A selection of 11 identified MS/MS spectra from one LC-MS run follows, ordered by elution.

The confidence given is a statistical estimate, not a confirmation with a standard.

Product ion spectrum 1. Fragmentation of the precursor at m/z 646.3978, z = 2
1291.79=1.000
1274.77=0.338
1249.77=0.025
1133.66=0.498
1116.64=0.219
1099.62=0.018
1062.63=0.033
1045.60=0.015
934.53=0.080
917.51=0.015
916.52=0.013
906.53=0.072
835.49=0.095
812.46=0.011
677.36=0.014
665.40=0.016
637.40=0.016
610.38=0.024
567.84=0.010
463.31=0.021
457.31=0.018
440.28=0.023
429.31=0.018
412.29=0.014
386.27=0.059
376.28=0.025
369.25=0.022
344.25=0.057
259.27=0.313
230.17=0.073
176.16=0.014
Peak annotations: cleaved tag (230.17) | y1 (376.28) | b1 (386.27) | a2 (429.31) | b2-NH3 (440.28) | b2 (457.31) | y2 (463.31) | y3 (610.38) | prec-H2O(2+) (637.40) | b4-NH3 (665.40) | b5-NH3 (812.46) | y5 (835.49) | y6 (906.53) | b6 (916.52) | prec (1291.79)
Likeliest peptide: (tmt)-RAPQFSK(tmt) - highly likely, 90%
Chemical formula: C53[13C]8H100N14[15N]2O14 | Bonds covered: 5 of 6 | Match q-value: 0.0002 | Precursor neutral mass: 1290.781 Da

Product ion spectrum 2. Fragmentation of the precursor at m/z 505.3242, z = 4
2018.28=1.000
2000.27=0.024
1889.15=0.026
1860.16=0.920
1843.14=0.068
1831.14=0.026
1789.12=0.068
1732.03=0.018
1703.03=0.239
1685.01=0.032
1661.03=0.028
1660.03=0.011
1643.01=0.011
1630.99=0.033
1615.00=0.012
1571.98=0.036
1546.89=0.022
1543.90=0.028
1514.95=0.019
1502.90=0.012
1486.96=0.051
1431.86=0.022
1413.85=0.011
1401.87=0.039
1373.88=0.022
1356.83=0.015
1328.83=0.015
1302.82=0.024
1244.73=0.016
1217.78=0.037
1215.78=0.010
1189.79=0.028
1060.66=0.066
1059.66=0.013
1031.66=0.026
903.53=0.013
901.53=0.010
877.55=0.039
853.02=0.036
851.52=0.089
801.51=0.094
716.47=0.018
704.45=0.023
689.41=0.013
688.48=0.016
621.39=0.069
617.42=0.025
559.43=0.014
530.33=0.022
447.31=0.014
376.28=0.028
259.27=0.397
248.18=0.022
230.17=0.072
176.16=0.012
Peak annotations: cleaved tag (230.17) | y1 (376.28) | y2 (447.31) | a1 (559.43) | y4 (617.42) | a2 (688.48) | y5 (704.45) | b2 (716.47) | y6 (801.51) | a5 (1189.79) | y8 (1215.78) | b5 (1217.78) | y9 (1302.82) | a7 (1373.88) | b7 (1401.87) | y10-H2O (1413.85) | y10 (1431.86) | a8 (1486.96) | b8 (1514.95) | b9 (1571.98) | b10 (1643.01) | prec (2018.28)
Likeliest peptide: (tmt)-K(tmt)ESGK(tmt)PSLGAK(tmt) - highly likely, 90%
Chemical formula: C79[13C]16H164N18[15N]4O24 | Bonds covered: 9 of 10 | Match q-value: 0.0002 | Precursor neutral mass: 2017.268 Da

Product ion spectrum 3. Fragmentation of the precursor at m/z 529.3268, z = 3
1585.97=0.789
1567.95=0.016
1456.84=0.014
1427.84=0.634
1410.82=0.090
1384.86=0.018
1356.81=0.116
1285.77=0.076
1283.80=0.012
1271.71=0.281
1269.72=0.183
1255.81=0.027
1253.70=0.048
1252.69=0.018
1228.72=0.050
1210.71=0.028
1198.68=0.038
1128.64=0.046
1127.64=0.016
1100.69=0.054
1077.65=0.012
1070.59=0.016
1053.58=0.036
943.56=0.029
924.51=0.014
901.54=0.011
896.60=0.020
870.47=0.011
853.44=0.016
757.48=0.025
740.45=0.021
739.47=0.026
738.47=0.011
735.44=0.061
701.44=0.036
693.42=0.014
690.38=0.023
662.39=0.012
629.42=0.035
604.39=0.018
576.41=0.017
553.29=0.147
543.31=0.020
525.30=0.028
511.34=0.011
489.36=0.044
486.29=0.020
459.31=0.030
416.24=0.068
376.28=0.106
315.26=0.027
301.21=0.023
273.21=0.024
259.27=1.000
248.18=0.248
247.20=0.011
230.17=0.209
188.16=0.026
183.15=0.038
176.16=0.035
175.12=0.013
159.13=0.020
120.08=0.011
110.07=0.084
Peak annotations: imm(F) (120.08) | cleaved tag (230.17) | a1 (273.21) | b1 (301.21) | y1 (376.28) | b3 (486.29) | b4-H2O (525.30) | b4 (543.31) | a5 (662.39) | b5 (690.38) | b6 (853.44) | y3 (896.60) | y5 (1100.69) | b7 (1210.71) | y7 (1285.77) | prec (1585.97)
Likeliest peptide: (tmt)-AGQGFYK(tmt)K(tmt) - highly likely, 90%
Chemical formula: C66[13C]12H123N14[15N]3O17 | Bonds covered: 6 of 7 | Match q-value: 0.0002 | Precursor neutral mass: 1584.959 Da

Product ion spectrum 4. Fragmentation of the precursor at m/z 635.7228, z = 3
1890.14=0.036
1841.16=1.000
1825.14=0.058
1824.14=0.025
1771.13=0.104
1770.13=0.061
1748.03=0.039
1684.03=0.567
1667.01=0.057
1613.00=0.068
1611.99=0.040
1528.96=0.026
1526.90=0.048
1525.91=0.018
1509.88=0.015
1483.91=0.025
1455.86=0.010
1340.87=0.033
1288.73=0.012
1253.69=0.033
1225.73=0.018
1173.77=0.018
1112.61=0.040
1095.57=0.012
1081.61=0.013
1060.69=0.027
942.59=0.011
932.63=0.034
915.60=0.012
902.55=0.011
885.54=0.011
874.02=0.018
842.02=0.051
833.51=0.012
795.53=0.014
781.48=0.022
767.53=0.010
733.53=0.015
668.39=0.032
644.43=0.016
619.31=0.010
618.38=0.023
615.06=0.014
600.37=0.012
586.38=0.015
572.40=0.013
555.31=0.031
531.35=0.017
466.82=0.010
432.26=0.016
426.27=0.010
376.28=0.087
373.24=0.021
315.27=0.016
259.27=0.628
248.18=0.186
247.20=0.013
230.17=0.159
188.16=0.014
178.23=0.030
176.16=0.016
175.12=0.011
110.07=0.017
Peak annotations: cleaved tag (230.17) | y1 (376.28) | y4(2+) (466.82) | b3-CH4SO (555.31) | b3 (619.31) | b4-CH4SO (668.39) | y2 (733.53) | b5-CH4SO (781.48) | y4-NH3 (915.60) | y4 (932.63) | y5 (1060.69) | y6 (1173.77) | y9 (1528.96)
Likeliest peptide: (tmt)-M(ox)NQLIQAQK(tmt)K(tmt) - highly likely, 90%
Chemical formula: C75[13C]12H152N19[15N]3O22S | Bonds covered: 7 of 9 | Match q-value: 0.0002 | Precursor neutral mass: 1904.147 Da

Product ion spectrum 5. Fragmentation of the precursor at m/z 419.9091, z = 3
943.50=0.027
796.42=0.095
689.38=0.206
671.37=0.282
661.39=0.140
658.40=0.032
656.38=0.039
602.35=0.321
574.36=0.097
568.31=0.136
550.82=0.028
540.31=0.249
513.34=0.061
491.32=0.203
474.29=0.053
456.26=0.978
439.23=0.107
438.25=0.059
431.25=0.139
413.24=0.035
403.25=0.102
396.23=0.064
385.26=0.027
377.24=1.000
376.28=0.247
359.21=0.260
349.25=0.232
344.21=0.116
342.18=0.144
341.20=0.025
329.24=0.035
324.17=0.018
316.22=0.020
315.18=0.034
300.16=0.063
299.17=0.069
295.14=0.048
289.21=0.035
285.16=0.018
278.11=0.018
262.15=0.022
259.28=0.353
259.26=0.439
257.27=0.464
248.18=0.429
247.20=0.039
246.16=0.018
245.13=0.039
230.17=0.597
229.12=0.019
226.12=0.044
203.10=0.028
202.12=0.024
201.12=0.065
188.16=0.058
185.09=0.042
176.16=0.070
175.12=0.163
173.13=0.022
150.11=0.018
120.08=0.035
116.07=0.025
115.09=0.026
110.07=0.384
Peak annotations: imm(F) (120.08) | int SI-CO (173.13) | y1 (175.12) | int PS (185.09) | int SI (201.12) | int PQ (226.12) | cleaved tag (230.17) | y2-NH3 (245.13) | y2 (262.15) | y3-H2O (341.20) | y3-NH3 (342.18) | a1 (349.25) | y3 (359.21) | b1 (377.24) | y4-H2O (438.25) | y4-NH3 (439.23) | y4 (456.26) | b2 (474.29) | a3 (574.36) | b3 (602.35) | y6 (656.38) | a4 (661.39) | b4-H2O (671.37) | b4 (689.38)
Likeliest peptide: (tmt)-FPQSIPPSR - almost certain, 99%
Chemical formula: C55[13C]4H93N14[15N]O15 | Bonds covered: 8 of 8 | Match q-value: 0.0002 | Precursor neutral mass: 1256.705 Da

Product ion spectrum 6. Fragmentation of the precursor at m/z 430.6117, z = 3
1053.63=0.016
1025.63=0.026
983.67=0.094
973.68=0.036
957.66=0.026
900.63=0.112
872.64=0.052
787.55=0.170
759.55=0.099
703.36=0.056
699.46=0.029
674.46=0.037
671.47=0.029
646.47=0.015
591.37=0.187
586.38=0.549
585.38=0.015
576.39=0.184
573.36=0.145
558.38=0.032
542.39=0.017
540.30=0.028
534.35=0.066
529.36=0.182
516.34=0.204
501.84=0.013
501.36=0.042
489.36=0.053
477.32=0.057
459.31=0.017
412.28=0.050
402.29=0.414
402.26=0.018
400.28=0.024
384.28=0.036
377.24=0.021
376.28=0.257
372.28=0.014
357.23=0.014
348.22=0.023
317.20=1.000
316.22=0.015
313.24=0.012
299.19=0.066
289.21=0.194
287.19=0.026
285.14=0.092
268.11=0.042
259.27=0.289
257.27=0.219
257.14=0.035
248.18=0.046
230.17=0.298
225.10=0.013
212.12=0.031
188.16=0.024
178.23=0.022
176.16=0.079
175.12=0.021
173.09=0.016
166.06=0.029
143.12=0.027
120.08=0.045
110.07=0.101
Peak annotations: cleaved tag (230.17) | a1 (289.21) | b1 (317.20) | y1 (376.28) | a2 (402.29) | b2-H2O (412.28) | y2-H2O (459.31) | y2 (477.32) | a3 (501.36) | y3-H2O (516.34) | b3 (529.36) | y3 (534.35) | a4 (558.38) | y4-H2O (573.36) | b4 (586.38) | y4 (591.37) | a5 (671.47) | b5 (699.46)
Likeliest peptide: (tmt)-SLVGLGGTK(tmt) - almost certain, 99%
Chemical formula: C52[13C]8H106N12[15N]2O16 | Bonds covered: 7 of 8 | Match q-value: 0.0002 | Precursor neutral mass: 1288.813 Da

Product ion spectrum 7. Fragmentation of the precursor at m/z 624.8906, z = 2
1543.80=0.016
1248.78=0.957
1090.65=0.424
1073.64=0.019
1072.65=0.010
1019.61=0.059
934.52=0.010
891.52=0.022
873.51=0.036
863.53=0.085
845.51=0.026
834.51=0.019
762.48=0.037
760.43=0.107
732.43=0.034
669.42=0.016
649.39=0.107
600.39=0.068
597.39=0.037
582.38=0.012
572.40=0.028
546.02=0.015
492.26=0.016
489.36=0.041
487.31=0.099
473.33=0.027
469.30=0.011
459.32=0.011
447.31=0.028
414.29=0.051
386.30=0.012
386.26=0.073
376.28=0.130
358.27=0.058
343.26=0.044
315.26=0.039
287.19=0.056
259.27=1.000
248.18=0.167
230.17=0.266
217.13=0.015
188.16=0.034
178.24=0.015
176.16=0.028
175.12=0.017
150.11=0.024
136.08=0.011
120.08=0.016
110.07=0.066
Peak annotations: cleaved tag (230.17) | b1 (287.19) | a2 (358.27) | y1 (376.28) | b2 (386.26) | a3 (459.32) | b3-H2O (469.30) | b3 (487.31) | y2 (489.36) | a4 (572.40) | b4-H2O (582.38) | b4 (600.39) | y3 (649.39) | a5 (732.43) | b5 (760.43) | y4 (762.48) | y5-H2O (845.51) | y5 (863.53) | b6 (873.51) | prec (1248.78)
Likeliest peptide: (tmt)-GVTIC(cam)IK(tmt) - almost certain, 99%
Chemical formula: C50[13C]8H103N11[15N]2O14S | Bonds covered: 6 of 6 | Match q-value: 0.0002 | Precursor neutral mass: 1247.767 Da

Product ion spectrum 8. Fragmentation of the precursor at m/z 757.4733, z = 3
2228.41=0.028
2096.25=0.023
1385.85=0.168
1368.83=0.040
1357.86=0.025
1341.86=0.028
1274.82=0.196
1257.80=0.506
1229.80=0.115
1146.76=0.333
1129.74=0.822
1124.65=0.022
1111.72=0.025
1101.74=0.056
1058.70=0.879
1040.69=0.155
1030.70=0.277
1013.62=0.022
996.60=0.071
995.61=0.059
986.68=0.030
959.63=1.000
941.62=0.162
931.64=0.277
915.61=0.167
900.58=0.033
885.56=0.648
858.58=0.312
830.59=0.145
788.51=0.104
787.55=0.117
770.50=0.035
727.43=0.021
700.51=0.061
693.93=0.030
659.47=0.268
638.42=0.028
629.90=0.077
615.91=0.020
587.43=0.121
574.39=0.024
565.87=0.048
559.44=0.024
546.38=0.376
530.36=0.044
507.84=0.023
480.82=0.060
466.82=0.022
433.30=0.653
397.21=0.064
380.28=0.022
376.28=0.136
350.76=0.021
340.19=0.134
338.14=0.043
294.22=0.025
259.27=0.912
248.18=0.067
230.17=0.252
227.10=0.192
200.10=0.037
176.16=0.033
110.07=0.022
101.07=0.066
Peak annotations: imm(Q) (101.07) | int AQ (200.10) | int PE (227.10) | cleaved tag (230.17) | b1(2+) (294.22) | int PEL (340.19) | b2(2+) (350.76) | y1 (376.28) | y2 (433.30) | y3 (546.38) | a1 (559.44) | b1 (587.43) | y4 (659.47) | b2 (700.51) | y5-H2O (770.50) | b3 (787.55) | y5 (788.51) | a4 (830.59) | b4 (858.58) | y6 (885.56) | a5 (931.64) | b5-H2O (941.62) | b5 (959.63) | y7-H2O (995.61) | y7-NH3 (996.60) | y7 (1013.62) | a6 (1030.70) | b6-H2O (1040.69) | b6 (1058.70) | a7 (1101.74) | b7-H2O (1111.72) | y8-NH3 (1124.65) | b7 (1129.74) | a8 (1229.80) | b8 (1257.80) | a9 (1357.86) | b9-NH3 (1368.83) | b9 (1385.85)
Likeliest peptide: (tmt)-K(tmt)LSATVAQQPELIGK(tmt) - almost certain, 99%
Chemical formula: C94[13C]12H183N22[15N]3O28 | Bonds covered: 14 of 14 | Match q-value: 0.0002 | Precursor neutral mass: 2269.398 Da

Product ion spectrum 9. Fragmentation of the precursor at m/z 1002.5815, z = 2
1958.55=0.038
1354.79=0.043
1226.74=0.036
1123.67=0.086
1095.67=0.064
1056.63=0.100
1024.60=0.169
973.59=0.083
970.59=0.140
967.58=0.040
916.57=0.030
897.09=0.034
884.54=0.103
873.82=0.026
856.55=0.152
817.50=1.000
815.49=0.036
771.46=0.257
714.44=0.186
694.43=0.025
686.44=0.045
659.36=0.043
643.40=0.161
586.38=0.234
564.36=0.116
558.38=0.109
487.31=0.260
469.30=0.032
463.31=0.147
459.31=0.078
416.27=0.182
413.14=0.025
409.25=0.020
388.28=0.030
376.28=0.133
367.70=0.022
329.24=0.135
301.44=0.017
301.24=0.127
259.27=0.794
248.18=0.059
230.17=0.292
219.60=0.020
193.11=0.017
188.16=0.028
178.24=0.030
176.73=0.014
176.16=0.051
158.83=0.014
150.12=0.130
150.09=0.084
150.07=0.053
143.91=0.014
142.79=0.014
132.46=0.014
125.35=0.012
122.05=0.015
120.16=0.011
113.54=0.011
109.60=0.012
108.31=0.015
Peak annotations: cleaved tag (230.17) | a1 (301.24) | b1 (329.24) | y1 (376.28) | a2 (388.28) | b2 (416.27) | a3 (459.31) | y2 (463.31) | b3-H2O (469.30) | b3 (487.31) | a4 (558.38) | y3 (564.36) | b4 (586.38) | b5 (643.40) | a6 (686.44) | b6 (714.44) | b7 (771.46) | y6 (817.50) | a8 (856.55) | b8 (884.54) | y7 (916.57) | b9-CH4SO (967.58) | prec-CH4SO(2+) (970.59) | y8 (973.59) | b10-CH4SO (1024.60) | y9-CH4SO (1056.63) | b11-CH4SO (1123.67) | y11-CH4SO (1226.74) | y13-CH4SO (1354.79)
Likeliest peptide: (tmt)-VSAVGAGIM(ox)GVPGVTSK(tmt) - almost certain, 99%
Chemical formula: C82[13C]8H156N20[15N]2O26S | Bonds covered: 14 of 16 | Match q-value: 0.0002 | Precursor neutral mass: 2003.148 Da

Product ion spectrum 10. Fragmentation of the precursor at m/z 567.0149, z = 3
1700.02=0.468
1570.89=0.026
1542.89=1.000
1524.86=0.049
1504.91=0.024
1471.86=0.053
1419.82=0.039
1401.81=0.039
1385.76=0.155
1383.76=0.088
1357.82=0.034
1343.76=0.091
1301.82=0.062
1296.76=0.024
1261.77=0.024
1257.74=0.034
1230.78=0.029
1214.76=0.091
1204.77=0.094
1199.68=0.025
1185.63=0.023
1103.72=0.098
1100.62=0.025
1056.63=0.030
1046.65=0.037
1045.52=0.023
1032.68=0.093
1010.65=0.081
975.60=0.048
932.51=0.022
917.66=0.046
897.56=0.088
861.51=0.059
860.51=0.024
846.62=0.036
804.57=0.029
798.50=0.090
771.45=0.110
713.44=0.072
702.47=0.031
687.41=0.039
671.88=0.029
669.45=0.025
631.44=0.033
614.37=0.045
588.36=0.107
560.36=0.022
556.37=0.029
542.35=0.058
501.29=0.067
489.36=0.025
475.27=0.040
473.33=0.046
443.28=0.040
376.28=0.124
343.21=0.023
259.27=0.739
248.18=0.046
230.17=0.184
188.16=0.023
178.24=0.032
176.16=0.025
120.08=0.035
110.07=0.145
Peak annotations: imm(H) (110.07) | imm(F) (120.08) | cleaved tag (230.17) | y1 (376.28) | y2 (489.36) | b3 (501.29) | b4 (614.37) | y4 (631.44) | y5 (702.47) | b5 (713.44) | b6 (860.51) | y10-NH3 (1296.76)
Likeliest peptide: (tmt)-GVDIVFHAAALK(tmt) - highly likely, 90%
Chemical formula: C74[13C]8H133N17[15N]2O19 | Bonds covered: 8 of 11 | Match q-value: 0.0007 | Precursor neutral mass: 1698.023 Da

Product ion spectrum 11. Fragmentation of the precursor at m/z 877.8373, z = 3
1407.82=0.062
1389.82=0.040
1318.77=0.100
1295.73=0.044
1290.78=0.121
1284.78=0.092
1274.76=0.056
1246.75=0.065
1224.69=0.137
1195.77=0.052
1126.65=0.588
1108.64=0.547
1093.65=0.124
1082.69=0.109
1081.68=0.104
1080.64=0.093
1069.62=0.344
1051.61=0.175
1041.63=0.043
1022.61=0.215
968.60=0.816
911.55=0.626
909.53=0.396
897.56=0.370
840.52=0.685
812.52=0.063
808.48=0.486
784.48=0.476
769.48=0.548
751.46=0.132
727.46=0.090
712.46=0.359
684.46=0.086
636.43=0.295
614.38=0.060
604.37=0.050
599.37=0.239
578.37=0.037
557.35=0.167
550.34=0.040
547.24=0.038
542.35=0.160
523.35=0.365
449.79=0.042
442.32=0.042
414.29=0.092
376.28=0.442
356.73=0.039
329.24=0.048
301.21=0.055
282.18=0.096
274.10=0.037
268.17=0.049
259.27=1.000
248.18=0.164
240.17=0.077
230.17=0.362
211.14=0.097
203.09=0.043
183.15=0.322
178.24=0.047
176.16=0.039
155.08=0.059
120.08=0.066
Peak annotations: imm(F) (120.08) | int GP (155.08) | int PI-CO (183.15) | int AM (203.09) | int PI (211.14) | cleaved tag (230.17) | int GPI (268.17) | int TGD (274.10) | int PIA (282.18) | b1 (301.21) | y1 (376.28) | b2 (414.29) | y2 (523.35) | b3 (542.35) | b4 (599.37) | y3 (636.43) | a5 (684.46) | b5 (712.46) | y4 (751.46) | b6 (769.48) | y5 (808.48) | a7 (812.52) | b7 (840.52) | y6 (909.53) | b8 (911.55) | y7 (1022.61) | a10 (1041.63) | b10-H2O (1051.61) | b10 (1069.62) | y8 (1093.65) | b11-H2O (1108.64) | b11 (1126.65) | y9 (1224.69) | y10 (1295.73) | b13-H2O (1318.77) | b14-H2O (1389.82) | b14 (1407.82)
Likeliest peptide: (tmt)-ALQGIGAAGTGPIAMALTGDLFK(tmt) - almost certain, 99%
Chemical formula: C113[13C]8H201N27[15N]2O33S | Bonds covered: 20 of 22 | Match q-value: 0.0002 | Precursor neutral mass: 2630.490 Da

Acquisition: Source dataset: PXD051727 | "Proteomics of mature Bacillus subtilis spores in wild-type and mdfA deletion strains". The sample was obtained from Bacillus subtilis PY79. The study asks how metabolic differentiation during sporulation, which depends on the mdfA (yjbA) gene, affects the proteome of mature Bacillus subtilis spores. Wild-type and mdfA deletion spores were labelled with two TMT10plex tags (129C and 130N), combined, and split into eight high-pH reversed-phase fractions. Sample conditions: strain: PY79; material: mature spores; extract: high pH reversed-phase peptide fraction; fraction: 7. Enzyme used for proteolysis: trypsin. Source instrument: Orbitrap Fusion.